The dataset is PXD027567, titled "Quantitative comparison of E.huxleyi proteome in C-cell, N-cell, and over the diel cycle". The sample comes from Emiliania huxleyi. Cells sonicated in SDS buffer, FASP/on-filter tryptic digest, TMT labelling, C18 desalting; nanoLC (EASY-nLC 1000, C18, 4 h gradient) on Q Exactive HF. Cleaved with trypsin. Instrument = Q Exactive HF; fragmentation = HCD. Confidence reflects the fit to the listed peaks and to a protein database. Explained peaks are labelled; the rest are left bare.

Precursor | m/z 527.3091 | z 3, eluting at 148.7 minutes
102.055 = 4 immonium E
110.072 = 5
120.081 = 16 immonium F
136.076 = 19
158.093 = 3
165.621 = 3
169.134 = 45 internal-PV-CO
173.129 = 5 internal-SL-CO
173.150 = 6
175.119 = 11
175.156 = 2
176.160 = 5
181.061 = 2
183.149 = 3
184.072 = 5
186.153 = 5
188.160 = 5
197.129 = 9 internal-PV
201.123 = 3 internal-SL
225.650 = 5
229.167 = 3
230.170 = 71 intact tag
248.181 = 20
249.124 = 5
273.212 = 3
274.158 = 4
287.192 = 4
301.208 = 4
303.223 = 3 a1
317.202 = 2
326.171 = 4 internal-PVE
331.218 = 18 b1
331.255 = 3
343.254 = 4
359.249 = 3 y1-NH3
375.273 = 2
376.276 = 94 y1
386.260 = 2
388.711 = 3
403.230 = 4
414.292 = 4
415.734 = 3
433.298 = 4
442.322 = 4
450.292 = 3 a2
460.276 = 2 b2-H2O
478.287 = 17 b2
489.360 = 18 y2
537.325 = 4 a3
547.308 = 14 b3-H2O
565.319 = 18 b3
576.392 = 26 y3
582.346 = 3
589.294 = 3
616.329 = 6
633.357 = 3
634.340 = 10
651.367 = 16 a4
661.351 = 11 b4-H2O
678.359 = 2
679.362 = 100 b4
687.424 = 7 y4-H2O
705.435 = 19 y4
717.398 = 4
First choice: [+229.1629]-TFSNPVESLK[+229.1629]
Probability correct: 0.99
Mods: a TMT 6/10/11-plex tag on the N-terminus and a TMT 6/10/11-plex tag on K10; Molecular formula: C66[13C]8H120N14[15N]2O21; Precursor mass error: +2.0 ppm; Bonds covered: 8 of 9; Protein match: Geranylgeranyl diphosphate reductase, chloroplastic (EMIHUDRAFT_432259, R1C779); Location: 444-453; Organism: Emiliania huxleyi; Observed mass: 1578.905 Da